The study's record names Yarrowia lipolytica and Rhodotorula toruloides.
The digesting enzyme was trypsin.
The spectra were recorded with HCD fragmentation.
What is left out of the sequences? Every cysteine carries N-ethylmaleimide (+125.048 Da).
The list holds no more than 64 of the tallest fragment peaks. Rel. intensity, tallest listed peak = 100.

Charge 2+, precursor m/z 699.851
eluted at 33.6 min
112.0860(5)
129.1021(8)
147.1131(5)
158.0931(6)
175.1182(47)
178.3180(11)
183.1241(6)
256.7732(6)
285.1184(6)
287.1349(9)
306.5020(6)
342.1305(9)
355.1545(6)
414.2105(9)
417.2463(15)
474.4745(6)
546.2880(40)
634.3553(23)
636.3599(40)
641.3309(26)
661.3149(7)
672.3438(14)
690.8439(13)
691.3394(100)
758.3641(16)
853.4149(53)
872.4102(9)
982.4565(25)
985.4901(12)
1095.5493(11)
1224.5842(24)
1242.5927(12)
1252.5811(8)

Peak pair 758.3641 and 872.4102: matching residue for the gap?
Spacing 114.0461 -> asparagine (N), residue mass 114.0429.

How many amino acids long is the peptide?
Its length is 12 residues.

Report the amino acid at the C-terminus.
The residue is arginine (R).

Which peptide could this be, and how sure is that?
RAGELNPDELER
Estimated confidence: almost certain

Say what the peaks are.
112.09: Imm-R-NH3 | 158.09: y1-NH3 | 175.12: y1 | 287.13: y2-NH3 | 342.13: internal PDE | 414.21: b4 | 417.25: y3 | 546.29: y4 | 641.33: b6 | 661.31: y5 | 690.84: prec-H2O++ | 691.34: prec-NH3++ | 758.36: y6 | 853.41: b8 | 872.41: y7 | 982.46: b9 | 985.49: y8 | 1095.55: b10 | 1224.58: b11 | 1242.59: y11

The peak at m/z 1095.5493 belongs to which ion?
Peak at m/z 1095.5493, assigned b10: the first 10 residues (RAGELNPDEL), charge 1+.